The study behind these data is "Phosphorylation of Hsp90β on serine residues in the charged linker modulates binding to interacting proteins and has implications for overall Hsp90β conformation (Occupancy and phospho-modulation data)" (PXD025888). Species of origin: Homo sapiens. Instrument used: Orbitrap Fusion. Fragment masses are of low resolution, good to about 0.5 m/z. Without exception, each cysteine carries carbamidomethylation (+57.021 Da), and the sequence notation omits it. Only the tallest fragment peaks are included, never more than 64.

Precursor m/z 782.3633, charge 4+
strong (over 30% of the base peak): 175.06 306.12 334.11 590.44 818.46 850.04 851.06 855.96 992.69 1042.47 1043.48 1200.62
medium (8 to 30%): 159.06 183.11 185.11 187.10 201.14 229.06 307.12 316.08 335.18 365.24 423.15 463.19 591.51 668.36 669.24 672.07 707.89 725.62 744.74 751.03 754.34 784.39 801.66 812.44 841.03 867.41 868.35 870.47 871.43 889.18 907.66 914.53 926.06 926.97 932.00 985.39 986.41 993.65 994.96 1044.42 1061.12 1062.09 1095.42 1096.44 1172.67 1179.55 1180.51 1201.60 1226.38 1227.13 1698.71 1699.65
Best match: FWEVISDEHGIDPTGTYHGDSDLQLER[+10.0083]
Certainty: secure
Precursor error: -0.0 ppm | Matched intensity: 64% | Cleavages seen: 19 of 26 | Observed mass: 3125.424 Da
Fragment matches: imm. W 159.06, y1 185.11, a2 306.12, b2-H2O 316.08, b2 334.11, b3 463.19, y10²⁺ 590.44, y5 668.36, y5 13C 669.24, y11²⁺ 672.07, y19³⁺ 707.89, y13²⁺ 751.03, b13-H2O²⁺ 754.34, y14²⁺ 801.66, y22³⁺ 818.46, y15-H2O²⁺ 841.03, y15²⁺ 850.04, y23³⁺ 855.96, y7 870.47, y7 13C 871.43, y16²⁺ 907.66, y25³⁺ 932.00, y8 985.39, y8 13C 986.41, y18²⁺ 992.69, y9 1042.47, y9 13C 1043.48, y19²⁺ 1061.12, b21²⁺ 1172.67, y10 1179.55, y10 13C 1180.51, b10 1200.62, b10 13C 1201.60, y22²⁺ 1226.38, y15 1698.71, y15 13C 1699.65